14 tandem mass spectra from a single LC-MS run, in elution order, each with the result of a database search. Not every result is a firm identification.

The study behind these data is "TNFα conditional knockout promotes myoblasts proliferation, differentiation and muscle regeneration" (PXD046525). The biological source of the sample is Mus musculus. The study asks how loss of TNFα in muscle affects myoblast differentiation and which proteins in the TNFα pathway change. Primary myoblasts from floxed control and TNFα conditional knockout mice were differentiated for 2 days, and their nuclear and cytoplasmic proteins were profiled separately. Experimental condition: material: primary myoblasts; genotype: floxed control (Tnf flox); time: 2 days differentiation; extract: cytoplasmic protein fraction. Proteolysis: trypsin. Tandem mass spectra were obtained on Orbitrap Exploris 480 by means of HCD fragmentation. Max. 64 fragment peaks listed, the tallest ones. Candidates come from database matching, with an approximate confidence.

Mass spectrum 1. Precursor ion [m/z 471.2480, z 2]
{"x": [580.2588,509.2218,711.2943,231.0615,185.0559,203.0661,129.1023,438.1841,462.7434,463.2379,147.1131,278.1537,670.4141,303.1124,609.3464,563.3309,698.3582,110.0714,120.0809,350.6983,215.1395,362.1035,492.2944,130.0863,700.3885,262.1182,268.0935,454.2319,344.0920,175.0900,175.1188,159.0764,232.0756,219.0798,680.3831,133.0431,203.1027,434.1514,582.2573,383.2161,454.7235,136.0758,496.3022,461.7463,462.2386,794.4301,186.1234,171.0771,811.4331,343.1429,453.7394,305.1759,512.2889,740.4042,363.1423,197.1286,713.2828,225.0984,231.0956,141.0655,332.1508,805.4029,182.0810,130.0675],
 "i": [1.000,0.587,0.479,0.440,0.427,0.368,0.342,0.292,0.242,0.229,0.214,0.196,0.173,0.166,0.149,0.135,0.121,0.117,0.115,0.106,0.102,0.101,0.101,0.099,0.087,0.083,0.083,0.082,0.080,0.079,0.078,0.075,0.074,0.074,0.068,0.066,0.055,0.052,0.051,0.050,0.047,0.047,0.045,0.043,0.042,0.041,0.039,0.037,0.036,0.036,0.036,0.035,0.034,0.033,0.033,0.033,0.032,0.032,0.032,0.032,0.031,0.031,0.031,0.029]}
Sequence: TEQHWLK
Confidence in the match: 0.35
Other contenders: ELSDIAHR selected as M+1 (prob. 0.25); something else (prob. 0.40)
Another sequence also explains some of the peaks.
What each peak is for the first candidate:
110.0714 → imm. H
129.1023 → y1-H2O+
130.0863 → y1-NH3+
147.1131 → y1+
203.1027 → a2+
231.0956 → b2+
462.2386 → prec-H2O++

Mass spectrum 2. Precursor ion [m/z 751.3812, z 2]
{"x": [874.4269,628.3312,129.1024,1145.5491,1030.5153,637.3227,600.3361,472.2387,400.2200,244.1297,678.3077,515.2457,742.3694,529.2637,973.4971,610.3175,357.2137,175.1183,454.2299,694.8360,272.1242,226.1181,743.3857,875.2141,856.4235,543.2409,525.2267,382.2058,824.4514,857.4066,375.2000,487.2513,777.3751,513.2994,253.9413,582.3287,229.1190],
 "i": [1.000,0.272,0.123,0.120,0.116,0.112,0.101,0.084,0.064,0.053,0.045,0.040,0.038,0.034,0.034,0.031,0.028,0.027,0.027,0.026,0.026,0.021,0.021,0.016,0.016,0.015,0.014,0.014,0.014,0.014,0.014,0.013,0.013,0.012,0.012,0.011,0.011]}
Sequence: LDKDGVPVSSEAER
Confidence in the match: 0.99
Formula: C62H104N18O25
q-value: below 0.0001
From protein: Endoplasmic reticulum-Golgi intermediate compartment protein 3 (Ergic3, Q9CQE7)
What each peak is:
175.1183 → y1+
229.1190 → b2+
244.1297 → int DK
272.1242 → int DGV
357.2137 → b3+
375.2000 → y3+
400.2200 → int KDGV
454.2299 → b4-H2O+
472.2387 → b4+
487.2513 → y9++
529.2637 → b5+
600.3361 → a6+
610.3175 → b6-H2O+
628.3312 → b6+
637.3227 → y12++
678.3077 → y6+
694.8360 → y13++
742.3694 → prec-H2O++
777.3751 → y7+
824.4514 → b8+
856.4235 → y8-H2O+
857.4066 → y8-NH3+
874.4269 → y8+
973.4971 → y9+
1030.5153 → y10+
1145.5491 → y11+

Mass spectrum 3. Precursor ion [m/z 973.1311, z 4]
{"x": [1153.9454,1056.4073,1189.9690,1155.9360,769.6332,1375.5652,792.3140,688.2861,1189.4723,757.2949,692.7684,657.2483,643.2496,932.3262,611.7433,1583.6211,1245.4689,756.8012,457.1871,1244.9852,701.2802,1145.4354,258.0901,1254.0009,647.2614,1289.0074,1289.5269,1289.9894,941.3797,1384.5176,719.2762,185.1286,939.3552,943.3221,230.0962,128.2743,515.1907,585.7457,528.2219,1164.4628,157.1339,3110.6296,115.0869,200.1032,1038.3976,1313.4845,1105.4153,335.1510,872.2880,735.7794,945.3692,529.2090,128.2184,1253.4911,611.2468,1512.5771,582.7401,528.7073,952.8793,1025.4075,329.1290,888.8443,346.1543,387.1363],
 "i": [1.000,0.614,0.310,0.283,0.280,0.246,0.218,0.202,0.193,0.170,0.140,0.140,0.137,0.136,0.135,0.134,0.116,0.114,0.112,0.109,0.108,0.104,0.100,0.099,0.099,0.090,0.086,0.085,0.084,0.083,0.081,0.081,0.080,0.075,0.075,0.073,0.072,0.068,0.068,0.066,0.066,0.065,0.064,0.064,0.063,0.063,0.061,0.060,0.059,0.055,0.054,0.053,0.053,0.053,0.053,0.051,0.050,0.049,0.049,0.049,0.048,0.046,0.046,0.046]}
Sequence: LAADGHSC(cam)EDPC(cam)AQAPC(cam)EQQC(cam)EPGGPQGYSC(cam)HC(cam)R
Confidence in the match: 0.90
Formula: C152H229N51O58S6
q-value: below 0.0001
From protein: Endosialin (Cd248, Q91V98)
What each peak is:
157.1339 → a2+
185.1286 → b2+
200.1032 → int AQ
230.0962 → int PC(cam)-CO
258.0901 → int PC(cam)
329.1290 → int PC(cam)A
335.1510 → y2+
387.1363 → int PC(cam)E
457.1871 → int PC(cam)AQ
515.1907 → int PC(cam)EQ
528.2219 → int PC(cam)AQA
528.7073 → b10++
529.2090 → b10++ isotope
582.7401 → y9++
611.2468 → y10++
643.2496 → int PC(cam)EQQ
657.2483 → b12++
688.2861 → y12++
692.7684 → b13++
719.2762 → y5+
756.8012 → b14++
769.6332 → y19+++
792.3140 → b15++
939.3552 → y7+
941.3797 → b9+
945.3692 → y24+++
1025.4075 → y17++
1038.3976 → b10-H2O+
1056.4073 → b10+
1105.4153 → y18++
1145.4354 → y19-NH3++
1153.9454 → y19++
1164.4628 → y9+
1189.4723 → y20++
1189.9690 → y20++ isotope
1244.9852 → y21-NH3++
1253.4911 → y21++
1254.0009 → y21++ isotope
1289.0074 → y22++
1313.4845 → b12+
1375.5652 → y12+
1384.5176 → b13+
1512.5771 → b14+
1583.6211 → b15+

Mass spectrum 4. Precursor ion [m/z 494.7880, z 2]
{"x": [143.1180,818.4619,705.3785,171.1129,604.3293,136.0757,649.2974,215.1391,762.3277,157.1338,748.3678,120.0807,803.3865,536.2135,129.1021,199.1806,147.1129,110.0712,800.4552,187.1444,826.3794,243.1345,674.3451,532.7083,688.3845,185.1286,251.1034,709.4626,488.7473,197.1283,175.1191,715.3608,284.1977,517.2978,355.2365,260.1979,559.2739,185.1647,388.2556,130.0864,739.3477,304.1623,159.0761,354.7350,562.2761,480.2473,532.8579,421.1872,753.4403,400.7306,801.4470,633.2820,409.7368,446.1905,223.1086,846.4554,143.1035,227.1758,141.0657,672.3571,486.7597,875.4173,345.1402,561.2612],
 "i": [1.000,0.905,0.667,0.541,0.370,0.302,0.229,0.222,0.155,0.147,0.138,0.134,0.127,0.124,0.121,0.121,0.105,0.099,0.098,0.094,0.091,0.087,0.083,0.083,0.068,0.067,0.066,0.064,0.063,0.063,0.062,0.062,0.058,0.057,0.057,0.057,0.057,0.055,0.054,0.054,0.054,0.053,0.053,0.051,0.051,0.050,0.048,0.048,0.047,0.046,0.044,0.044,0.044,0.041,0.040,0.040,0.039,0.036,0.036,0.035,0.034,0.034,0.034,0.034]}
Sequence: AVLTSEQLK
Confidence in the match: 0.99
Formula: C43H77N11O15
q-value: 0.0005
From protein: Histidine--tRNA ligase, mitochondrial (Hars2, Q99KK9)
What each peak is:
129.1021 → y1-H2O+
130.0864 → y1-NH3+
143.1180 → a2+
147.1129 → y1+
171.1129 → b2+
187.1444 → int LT-CO
197.1283 → int LT-H2O
215.1391 → int LT
260.1979 → y2+
284.1977 → b3+
345.1402 → int SEQ
388.2556 → y3+
400.7306 → y7-H2O++
409.7368 → y7++
446.1905 → int TSEQ
517.2978 → y4+
604.3293 → y5+
705.3785 → y6+
800.4552 → y7-H2O+
818.4619 → y7+
Another precursor seems to contribute: ELVLDNC(cam)K (2+), giving b2+ 243.1345, y3+ 421.1872, y4+ 536.2135, y5+ 649.2974, y6+ 748.3678

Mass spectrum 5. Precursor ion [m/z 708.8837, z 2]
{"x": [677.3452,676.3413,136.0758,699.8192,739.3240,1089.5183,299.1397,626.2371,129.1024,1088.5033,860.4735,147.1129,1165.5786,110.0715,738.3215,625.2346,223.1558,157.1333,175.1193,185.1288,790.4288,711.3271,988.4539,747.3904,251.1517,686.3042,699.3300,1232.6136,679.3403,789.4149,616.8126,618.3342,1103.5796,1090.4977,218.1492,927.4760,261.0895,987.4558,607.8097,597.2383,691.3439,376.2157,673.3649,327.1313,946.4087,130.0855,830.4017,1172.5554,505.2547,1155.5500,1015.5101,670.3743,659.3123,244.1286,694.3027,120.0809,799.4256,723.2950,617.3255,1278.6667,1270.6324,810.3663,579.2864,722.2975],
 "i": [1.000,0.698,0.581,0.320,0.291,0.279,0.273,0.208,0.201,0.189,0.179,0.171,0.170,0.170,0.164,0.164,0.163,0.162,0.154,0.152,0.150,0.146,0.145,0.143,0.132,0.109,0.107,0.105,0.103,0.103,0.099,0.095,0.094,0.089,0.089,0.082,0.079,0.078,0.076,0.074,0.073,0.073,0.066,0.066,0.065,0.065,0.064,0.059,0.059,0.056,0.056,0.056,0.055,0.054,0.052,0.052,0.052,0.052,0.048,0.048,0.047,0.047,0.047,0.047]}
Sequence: ALEDKLELESAAK
Confidence in the match: 0.99
Formula: C61H105N15O23
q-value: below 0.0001
From protein: Golgin subfamily A member 4 (Golga4, Q91VW5)
What each peak is:
129.1024 → y1-H2O+
130.0855 → y1-NH3+
147.1129 → y1+
157.1333 → a2+
185.1288 → b2+
218.1492 → y2+
376.2157 → y4+
505.2547 → y5+
607.8097 → y11-H2O++
616.8126 → y11++
618.3342 → y6+
670.3743 → b6+
673.3649 → y12++
747.3904 → y7+
799.4256 → b7+
860.4735 → y8+
1103.5796 → y10+
1232.6136 → y11+
1270.6324 → b12+
Another precursor seems to contribute: WGDEHIPGSPYR (2+), giving y1+ 175.1193, y5+ 579.2864, b5+ 625.2346, y6+ 676.3413, b6+ 738.3215

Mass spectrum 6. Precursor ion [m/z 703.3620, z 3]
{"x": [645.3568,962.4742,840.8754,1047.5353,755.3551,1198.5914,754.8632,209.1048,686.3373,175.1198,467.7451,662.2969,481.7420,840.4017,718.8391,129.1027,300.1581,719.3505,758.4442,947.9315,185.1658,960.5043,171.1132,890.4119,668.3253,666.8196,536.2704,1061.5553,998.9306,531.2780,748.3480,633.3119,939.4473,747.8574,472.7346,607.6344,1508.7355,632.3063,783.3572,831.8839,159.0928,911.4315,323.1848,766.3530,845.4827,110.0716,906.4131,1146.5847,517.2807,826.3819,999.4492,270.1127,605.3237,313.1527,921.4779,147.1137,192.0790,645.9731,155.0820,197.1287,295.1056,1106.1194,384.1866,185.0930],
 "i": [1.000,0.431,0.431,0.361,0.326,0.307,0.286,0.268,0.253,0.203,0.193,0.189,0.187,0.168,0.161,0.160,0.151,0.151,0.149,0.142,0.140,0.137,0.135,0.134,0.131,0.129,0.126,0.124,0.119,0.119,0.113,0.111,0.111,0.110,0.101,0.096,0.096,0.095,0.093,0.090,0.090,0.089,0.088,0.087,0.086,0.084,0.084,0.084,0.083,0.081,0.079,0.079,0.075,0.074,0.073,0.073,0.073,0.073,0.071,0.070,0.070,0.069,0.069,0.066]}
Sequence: AGPSQHTSPVVSDSLPSNSLK
Confidence in the match: 0.90
Formula: C89H146N26O33
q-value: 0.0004
From protein: Dual specificity mitogen-activated protein kinase kinase 5 (Map2k5, Q9WVS7)
What each peak is:
110.0716 → imm. H
129.1027 → y1-H2O+
147.1137 → y1+
313.1527 → b4+
323.1848 → y6++
472.7346 → b10-H2O++
481.7420 → b10++
531.2780 → b11++
632.3063 → b13++
645.3568 → y6+
662.2969 → b7-NH3+
666.8196 → b14-H2O++
748.3480 → b8-H2O+
758.4442 → y7+
766.3530 → b8+
845.4827 → y8+
960.5043 → y9+
962.4742 → b10+
1047.5353 → y10+
1061.5553 → b11+

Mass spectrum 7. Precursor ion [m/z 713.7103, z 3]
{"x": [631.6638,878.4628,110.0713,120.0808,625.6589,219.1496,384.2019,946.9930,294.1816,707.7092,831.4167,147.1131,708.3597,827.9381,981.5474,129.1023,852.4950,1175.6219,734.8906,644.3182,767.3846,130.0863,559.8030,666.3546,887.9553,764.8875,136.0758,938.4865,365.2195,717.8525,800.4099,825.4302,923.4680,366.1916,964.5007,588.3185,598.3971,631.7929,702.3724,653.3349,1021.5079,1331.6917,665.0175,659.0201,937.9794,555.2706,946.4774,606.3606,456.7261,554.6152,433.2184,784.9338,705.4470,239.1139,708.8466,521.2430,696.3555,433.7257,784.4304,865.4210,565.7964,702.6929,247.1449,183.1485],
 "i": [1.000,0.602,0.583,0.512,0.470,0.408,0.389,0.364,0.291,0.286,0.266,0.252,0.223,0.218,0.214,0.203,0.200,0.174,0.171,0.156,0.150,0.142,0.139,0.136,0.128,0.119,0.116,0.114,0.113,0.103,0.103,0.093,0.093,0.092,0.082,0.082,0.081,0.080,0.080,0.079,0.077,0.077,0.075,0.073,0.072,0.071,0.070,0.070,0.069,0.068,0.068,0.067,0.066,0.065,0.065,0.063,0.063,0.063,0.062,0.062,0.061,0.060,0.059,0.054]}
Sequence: FVHTSVHGVGHEFVQLAFK
Confidence in the match: 0.99
Formula: C101H147N27O25
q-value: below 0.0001
From protein: Phosphopentomutase (Pgm2, Q7TSV4)
What each peak is:
110.0713 → imm. H
120.0808 → imm. F
129.1023 → y1-H2O+
130.0863 → y1-NH3+
147.1131 → y1+
219.1496 → a2+
239.1139 → int HT
247.1449 → b2+
294.1816 → y2+
365.2195 → y3+
366.1916 → b3-H2O+
384.2019 → b3+
433.2184 → b8++
559.8030 → y9++
588.3185 → y10++
606.3606 → y5+
631.6638 → y17+++
644.3182 → b12++
653.3349 → b6-H2O+
666.3546 → y12++
707.7092 → prec-H2O+++
708.8466 → b13-H2O++
717.8525 → b13++
734.8906 → y13++
767.3846 → b14++
784.4304 → y14++
784.9338 → y14++ isotope
827.9381 → y15++
831.4167 → b15++
852.4950 → y7+
865.4210 → b8+
878.4628 → y16++
887.9553 → b16++
923.4680 → b17++
937.9794 → y17-H2O++
938.4865 → y17-NH3++
946.4774 → b9-H2O+
946.9930 → y17++
964.5007 → b9+
981.5474 → y8+
1021.5079 → b10+
1175.6219 → y10+
1331.6917 → y12+

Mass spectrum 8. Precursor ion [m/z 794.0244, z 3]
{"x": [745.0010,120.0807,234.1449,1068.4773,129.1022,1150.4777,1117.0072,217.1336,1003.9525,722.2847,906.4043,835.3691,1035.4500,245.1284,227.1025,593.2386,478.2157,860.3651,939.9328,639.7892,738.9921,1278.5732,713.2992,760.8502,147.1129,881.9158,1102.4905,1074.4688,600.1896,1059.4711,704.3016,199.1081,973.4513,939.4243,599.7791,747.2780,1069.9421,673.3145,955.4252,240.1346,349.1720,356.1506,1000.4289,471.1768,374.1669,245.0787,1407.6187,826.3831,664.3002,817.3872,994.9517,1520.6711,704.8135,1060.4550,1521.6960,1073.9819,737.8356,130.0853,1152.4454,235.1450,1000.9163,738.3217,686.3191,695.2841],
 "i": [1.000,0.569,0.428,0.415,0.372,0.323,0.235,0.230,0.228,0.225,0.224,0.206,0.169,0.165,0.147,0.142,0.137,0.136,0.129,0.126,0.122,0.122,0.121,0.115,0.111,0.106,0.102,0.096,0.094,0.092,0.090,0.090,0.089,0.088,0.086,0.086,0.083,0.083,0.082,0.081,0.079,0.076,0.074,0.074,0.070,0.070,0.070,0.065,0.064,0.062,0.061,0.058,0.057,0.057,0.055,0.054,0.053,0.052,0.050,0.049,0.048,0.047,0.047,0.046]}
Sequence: FPEEDEILEKDEALEDEDSK
Confidence in the match: 0.99
Formula: C101H154N22O44
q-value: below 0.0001
From protein: Eukaryotic translation initiation factor 2 subunit 2 (Eif2s2, Q99L45)
What each peak is:
120.0807 → imm. F
129.1022 → y1-H2O+
130.0853 → y1-NH3+
147.1129 → y1+
199.1081 → int PE-CO
217.1336 → a2+
227.1025 → int PE
234.1449 → y2+
245.0787 → int ED
245.1284 → b2+
349.1720 → y3+
374.1669 → b3+
478.2157 → y4+
593.2386 → y5+
639.7892 → y11++
664.3002 → b11-H2O++
673.3145 → b11++
704.3016 → y12++
713.2992 → int PEEDEI
722.2847 → y6+
737.8356 → b12++
745.0010 → y19+++
747.2780 → b6+
760.8502 → y13++
817.3872 → y14++
835.3691 → y7+
860.3651 → b7+
881.9158 → y15++
906.4043 → y8+
939.4243 → y16++
939.9328 → y16++ isotope
955.4252 → b8-H2O+
973.4513 → b8+
994.9517 → y17-H2O++
1003.9525 → y17++
1035.4500 → y9+
1059.4711 → y18-H2O++
1068.4773 → y18++
1073.9819 → b18++
1102.4905 → b9+
1117.0072 → y19++
1150.4777 → y10+
1278.5732 → y11+
1407.6187 → y12+

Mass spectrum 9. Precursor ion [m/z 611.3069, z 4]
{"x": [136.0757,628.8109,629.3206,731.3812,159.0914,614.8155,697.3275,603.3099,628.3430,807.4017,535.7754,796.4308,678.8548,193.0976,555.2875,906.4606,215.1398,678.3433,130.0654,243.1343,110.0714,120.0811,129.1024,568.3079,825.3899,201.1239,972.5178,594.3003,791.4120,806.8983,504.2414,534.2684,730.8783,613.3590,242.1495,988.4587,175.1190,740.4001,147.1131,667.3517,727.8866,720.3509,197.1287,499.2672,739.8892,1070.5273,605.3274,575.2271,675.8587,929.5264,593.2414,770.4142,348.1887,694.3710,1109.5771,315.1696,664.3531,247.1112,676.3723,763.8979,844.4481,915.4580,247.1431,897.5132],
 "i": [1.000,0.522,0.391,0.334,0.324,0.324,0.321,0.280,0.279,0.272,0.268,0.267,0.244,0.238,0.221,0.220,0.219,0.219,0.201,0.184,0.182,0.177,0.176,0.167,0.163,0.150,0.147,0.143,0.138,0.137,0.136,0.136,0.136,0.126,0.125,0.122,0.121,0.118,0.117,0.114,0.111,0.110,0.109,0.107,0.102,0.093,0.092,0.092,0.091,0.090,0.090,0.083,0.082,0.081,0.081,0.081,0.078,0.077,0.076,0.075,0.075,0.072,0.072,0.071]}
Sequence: GPVHLVHSENWVVYQYWNSK
Confidence in the match: 0.90
Formula: C115H160N30O30
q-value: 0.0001
From protein: ER membrane protein complex subunit 1 (Emc1, Q8C7X2)
What each peak is:
110.0714 → imm. H
129.1024 → y1-H2O+
136.0757 → imm. Y
147.1131 → y1+
159.0914 → imm. W
348.1887 → y3+
499.2672 → int NWVV
534.2684 → y4+
535.7754 → b10++
628.8109 → b11++
678.3433 → b12++
697.3275 → y5+
727.8866 → b13++
825.3899 → y6+
988.4587 → y7+
1070.5273 → b10+

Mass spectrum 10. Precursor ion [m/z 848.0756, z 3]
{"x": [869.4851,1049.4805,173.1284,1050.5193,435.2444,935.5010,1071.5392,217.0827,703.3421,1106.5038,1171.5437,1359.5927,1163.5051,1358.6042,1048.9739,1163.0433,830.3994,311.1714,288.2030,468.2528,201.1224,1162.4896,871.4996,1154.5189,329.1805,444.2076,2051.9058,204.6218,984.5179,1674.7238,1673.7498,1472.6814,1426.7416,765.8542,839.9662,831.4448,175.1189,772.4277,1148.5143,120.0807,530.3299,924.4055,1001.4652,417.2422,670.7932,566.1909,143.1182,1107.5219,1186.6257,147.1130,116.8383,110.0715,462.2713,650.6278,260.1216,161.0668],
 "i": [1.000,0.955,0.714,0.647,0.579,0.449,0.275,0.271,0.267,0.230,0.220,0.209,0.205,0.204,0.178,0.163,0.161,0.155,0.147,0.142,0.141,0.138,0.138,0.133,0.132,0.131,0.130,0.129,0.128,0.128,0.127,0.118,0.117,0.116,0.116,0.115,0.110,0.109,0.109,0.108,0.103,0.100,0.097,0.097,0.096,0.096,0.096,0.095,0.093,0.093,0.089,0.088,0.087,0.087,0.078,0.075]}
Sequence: SIDEDNLHTEFGISDPGNAIEIR
Confidence in the match: 0.99
Formula: C108H168N30O41
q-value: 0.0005
What each peak is:
110.0715 → imm. H
120.0807 → imm. F
173.1284 → a2+
175.1189 → y1+
201.1224 → b2+
288.2030 → y2+
417.2422 → y3+
435.2444 → y8++
530.3299 → y4+
670.7932 → b12-H2O++
772.4277 → y7+
869.4851 → y8+
924.4055 → b8+
984.5179 → y9+
1071.5392 → y10+
1154.5189 → b10+
1163.0433 → y21-NH3++
1171.5437 → y21++
1358.6042 → b12+
1673.7498 → b15+

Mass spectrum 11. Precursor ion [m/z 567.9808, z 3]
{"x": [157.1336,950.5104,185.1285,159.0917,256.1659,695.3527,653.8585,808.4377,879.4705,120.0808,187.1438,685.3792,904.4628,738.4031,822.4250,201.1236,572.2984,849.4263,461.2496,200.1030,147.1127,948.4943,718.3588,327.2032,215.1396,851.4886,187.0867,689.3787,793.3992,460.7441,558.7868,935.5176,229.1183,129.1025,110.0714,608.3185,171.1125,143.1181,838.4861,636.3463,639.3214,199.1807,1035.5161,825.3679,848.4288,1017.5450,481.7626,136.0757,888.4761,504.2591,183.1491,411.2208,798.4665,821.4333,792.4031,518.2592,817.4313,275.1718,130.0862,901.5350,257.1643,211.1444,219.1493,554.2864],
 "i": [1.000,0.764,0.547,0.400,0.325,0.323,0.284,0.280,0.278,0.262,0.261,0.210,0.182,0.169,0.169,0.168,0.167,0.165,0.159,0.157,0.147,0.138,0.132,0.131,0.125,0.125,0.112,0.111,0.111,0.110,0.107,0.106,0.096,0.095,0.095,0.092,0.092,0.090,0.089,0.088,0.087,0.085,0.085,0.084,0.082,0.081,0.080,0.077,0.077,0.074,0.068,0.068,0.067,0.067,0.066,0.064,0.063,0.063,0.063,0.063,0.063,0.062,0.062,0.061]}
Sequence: RWQTLLSVDDLVEK
Confidence in the match: 0.90
Formula: C76H124N20O24
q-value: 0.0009
From protein: N-acetylglucosamine-6-sulfatase (Gns, Q8BFR4)
What each peak is:
129.1025 → y1-H2O+
130.0862 → y1-NH3+
147.1127 → y1+
159.0917 → imm. W
554.2864 → b4-H2O+
572.2984 → b4+
685.3792 → b5+
718.3588 → y6+
798.4665 → b6+
817.4313 → y7+
904.4628 → y8+
1017.5450 → y9+

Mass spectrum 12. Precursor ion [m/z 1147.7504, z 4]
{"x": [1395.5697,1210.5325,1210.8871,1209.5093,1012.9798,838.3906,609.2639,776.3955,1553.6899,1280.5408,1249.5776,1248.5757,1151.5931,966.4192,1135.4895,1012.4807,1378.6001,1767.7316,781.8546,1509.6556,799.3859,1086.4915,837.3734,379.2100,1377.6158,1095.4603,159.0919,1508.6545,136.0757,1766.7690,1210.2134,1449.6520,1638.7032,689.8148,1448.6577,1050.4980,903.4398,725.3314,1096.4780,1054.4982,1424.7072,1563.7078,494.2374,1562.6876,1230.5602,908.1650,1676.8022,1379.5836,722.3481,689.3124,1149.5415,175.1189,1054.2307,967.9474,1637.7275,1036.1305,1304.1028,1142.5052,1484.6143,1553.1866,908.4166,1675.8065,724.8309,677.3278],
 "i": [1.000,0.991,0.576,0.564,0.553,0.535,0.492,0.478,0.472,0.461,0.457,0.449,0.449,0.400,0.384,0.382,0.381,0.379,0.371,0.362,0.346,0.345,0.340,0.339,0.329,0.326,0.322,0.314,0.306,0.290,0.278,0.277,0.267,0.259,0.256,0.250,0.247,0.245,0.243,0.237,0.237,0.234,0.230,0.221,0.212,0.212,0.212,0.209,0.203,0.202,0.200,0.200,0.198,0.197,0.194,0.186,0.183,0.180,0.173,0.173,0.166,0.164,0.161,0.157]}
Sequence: VDYPDYQSSQNWPEDASFC(cam)FQPQQVLDTDQAEPFNEHR
Confidence in the match: 0.60
Other contenders: something else (prob. 0.40)
What each peak is:
136.0757 → imm. Y
159.0919 → imm. W
175.1189 → y1+
799.3859 → y6+
1012.4807 → y17++
1012.9798 → y17++ isotope
1553.1866 → y26++
1553.6899 → y13-H2O+
1637.7275 → y27-NH3++
Another precursor seems to contribute: KADYQAVDDEIEANIEEIDANEEDIDDGFR (3+), giving y3+ 379.2100, y4+ 494.2374, y5+ 609.2639, b6+ 677.3278, y6+ 722.3481, b7+ 776.3955, y7+ 837.3734, y8+ 966.4192, y9+ 1095.4603, b10+ 1135.4895, y10+ 1209.5093, b11+ 1248.5757, y11+ 1280.5408, b12+ 1377.6158, y12+ 1395.5697, b13+ 1448.6577, y13+ 1508.6545, b14+ 1562.6876

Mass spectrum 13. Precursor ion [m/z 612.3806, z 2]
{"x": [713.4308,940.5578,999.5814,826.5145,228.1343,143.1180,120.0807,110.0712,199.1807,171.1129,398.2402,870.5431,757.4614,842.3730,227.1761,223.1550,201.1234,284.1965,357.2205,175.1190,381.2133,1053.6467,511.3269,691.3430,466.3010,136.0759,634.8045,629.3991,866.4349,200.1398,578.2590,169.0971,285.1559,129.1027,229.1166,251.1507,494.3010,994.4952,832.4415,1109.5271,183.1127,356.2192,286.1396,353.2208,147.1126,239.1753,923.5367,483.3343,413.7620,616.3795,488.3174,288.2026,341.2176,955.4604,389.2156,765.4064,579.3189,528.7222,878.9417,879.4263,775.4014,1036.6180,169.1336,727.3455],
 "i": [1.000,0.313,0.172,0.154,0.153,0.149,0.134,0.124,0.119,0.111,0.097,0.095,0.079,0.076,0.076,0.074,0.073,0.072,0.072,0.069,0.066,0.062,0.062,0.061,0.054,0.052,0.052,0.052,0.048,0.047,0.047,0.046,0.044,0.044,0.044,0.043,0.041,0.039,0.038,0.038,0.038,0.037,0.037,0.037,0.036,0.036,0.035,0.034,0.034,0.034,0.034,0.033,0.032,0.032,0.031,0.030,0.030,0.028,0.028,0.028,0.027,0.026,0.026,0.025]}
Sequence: GLLNLPQSLLR
Confidence in the match: 0.99
Formula: C55H98N16O15
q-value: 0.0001
From protein: Isoform 1 of [F-actin]-monooxygenase MICAL2 (Mical2, Q8BML1-1)
What each peak is:
143.1180 → a2+
171.1129 → b2+
175.1190 → y1+
183.1127 → int SL-H2O
199.1807 → int LL-CO
200.1398 → int LN-CO
201.1234 → int SL
227.1761 → int LL
228.1343 → int LN
284.1965 → b3+
288.2026 → y2+
341.2176 → int LLN
357.2205 → y6++
381.2133 → b4-NH3+
398.2402 → b4+
413.7620 → y7++
488.3174 → y4+
494.3010 → b5-NH3+
511.3269 → b5+
616.3795 → y5+
713.4308 → y6+
826.5145 → y7+
923.5367 → y8-NH3+
940.5578 → y8+
1036.6180 → y9-NH3+
1053.6467 → y9+

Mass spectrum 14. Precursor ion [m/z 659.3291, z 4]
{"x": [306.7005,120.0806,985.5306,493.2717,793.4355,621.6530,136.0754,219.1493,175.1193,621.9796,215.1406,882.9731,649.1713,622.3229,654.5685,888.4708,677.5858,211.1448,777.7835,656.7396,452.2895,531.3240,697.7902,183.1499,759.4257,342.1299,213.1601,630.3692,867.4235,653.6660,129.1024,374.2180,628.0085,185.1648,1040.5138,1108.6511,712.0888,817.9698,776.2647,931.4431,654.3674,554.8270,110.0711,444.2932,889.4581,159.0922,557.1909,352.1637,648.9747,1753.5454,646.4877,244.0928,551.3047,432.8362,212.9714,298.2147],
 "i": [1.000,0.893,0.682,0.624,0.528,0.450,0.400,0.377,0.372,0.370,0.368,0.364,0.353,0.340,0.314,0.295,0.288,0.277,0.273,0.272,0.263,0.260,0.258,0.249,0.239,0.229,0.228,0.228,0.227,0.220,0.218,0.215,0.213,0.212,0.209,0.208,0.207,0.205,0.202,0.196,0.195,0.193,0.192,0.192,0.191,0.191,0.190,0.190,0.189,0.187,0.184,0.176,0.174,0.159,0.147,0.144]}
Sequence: QLFALSC(cam)AAEEQGMLPEDLSGVIR
Confidence in the match: 0.90
Formula: C113H184N30O38S2
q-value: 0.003
From protein: Guanine nucleotide-binding protein G(i) subunit alpha-2 (Gnai2, P08752)
What each peak is:
120.0806 → imm. F
175.1193 → y1+
342.1299 → int PED
444.2932 → y4+
493.2717 → y9++
531.3240 → y5+
759.4257 → y7+
888.4708 → y8+
985.5306 → y9+